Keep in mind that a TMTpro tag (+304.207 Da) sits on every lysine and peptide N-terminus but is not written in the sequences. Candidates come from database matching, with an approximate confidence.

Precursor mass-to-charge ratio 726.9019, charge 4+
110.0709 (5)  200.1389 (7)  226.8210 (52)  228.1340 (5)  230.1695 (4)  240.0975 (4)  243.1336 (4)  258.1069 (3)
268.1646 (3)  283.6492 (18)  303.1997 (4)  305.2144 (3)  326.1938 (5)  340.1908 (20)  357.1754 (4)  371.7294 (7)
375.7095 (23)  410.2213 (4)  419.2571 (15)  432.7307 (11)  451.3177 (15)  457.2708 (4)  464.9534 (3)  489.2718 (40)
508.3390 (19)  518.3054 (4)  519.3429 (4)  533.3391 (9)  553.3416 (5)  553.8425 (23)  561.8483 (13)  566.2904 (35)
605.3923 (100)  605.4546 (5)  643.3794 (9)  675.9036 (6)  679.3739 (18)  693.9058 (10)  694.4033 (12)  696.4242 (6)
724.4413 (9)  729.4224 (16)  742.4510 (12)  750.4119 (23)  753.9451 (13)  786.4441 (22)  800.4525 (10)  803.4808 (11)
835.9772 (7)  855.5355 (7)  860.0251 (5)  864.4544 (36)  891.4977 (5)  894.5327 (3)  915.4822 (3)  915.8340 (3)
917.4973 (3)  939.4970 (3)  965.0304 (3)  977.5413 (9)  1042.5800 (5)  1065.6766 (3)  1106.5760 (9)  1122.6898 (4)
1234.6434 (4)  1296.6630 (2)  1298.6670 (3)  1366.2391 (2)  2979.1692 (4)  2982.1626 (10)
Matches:
1. NM[+15.9949]LANLEQVNATYGPLLHPGK | 99%
Modifications: oxidation on M2
Formula: C117[13C]14H212N30[15N]4O37S
Theoretical neutral mass: 2903.5824 Da
Precursor mass error: -1.4 ppm
Matched intensity: 62%
Cleavages seen: 19 of 20
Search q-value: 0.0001
Order taken from the database: P15-L16
Fragment ions: {"Imm-H": 110.07, "int. NL-CO": 200.14, "int. NL": 228.13, "int. EQ-H2O": 240.10, "int. LE": 243.13, "int. EQ": 258.11, "int. GPL": 268.16, "y3++": 303.20, "cleaved tag": 305.21, "int. NLE": 357.18, "y4++": 371.73, "b1": 419.26, "y1": 451.32, "y2": 508.34, "y7++": 533.34, "y8-NH3++": 553.34, "y8++": 561.85, "b2": 566.29, "y3": 605.39, "y9++": 643.38, "b3": 679.37, "y10++": 693.91, "y10++ iso1": 694.40, "y4-H2O": 724.44, "y11++": 729.42, "y4": 742.45, "b4": 750.41, "y12++": 786.44, "b5-CH4SO": 800.45, "y13++": 835.98, "y5": 855.54, "b5": 864.45, "y14-NH3++": 891.50, "b6": 977.54, "b7-CH4SO": 1042.58, "y7": 1065.68, "b7": 1106.58, "y8": 1122.69, "b8": 1234.64}

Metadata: The sample was digested using trypsin. MS used: Orbitrap Fusion Lumos.